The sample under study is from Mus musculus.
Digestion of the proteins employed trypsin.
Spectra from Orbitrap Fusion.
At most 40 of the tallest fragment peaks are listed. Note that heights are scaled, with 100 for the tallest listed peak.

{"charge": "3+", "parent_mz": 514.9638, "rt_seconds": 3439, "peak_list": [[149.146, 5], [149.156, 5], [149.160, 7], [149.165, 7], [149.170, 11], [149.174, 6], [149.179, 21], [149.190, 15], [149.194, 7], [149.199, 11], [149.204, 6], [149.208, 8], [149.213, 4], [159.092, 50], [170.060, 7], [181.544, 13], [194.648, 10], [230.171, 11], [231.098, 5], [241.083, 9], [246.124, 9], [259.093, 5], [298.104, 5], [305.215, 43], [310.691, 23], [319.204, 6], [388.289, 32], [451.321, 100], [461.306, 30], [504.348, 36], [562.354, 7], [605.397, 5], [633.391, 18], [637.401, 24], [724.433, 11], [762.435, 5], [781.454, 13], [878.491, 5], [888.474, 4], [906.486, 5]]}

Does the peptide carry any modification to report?
Yes, this peptide carries a TMTpro tag on K2 and a TMTpro tag on K8.

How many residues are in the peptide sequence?
The peptide is 8 residues long.

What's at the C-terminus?
K, that is, lysine.

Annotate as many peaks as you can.
451.32 (y1 +K[TMTpro]); 637.40 (y2 +W); 319.20 (y2(2+)); 724.43 (y3 +S); 781.45 (y4 +G); 504.35 (b2 +AK[TMTpro]); 633.39 (b3 +E); 762.44 (b4 +E); 906.49 (b6 +GS); 310.69 (y2-NH3(2+)); 888.47 (b6-H2O); 605.40 (a3); 878.49 (a6); 231.10 (internal EE-CO); 241.08 (internal EE-H2O); 259.09 (internal EE); 562.35 (internal K[TMTpro]E); 159.09 (imm W); 305.22 (whole tag)

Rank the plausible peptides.
1) AK[TMTpro]EEGSWK[TMTpro]: 99%

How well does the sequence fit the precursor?
The theoretical value, m/z 514.9639, yields a relative error of -0.2 ppm.

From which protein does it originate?
Sodium/potassium-transporting ATPase subunit beta-1 (Atp1b1, P14094), residues 6 to 13.